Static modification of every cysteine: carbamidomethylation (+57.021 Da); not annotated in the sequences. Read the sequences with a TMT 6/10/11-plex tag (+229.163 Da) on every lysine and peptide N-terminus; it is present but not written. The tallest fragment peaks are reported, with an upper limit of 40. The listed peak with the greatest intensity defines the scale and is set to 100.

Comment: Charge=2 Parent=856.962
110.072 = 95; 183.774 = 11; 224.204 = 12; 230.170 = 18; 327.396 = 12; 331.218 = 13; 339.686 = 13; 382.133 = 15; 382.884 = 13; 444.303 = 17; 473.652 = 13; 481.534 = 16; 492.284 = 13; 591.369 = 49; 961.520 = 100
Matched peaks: 331.218 (b1), 444.303 (b2), 591.369 (b3), 961.520 (b7), 110.072 (immonium H), 230.170 (tag ion)
Peptide: TLFPGTDHINQLQ (moderate, 80%)

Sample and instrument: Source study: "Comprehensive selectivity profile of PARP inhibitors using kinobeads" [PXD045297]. Sample from Homo sapiens. The sample: material: lysate mix of HEK293, K-562, HepG2 cells and placenta; method: kinobeads pull-down, TMT labelled. Digest: trypsin.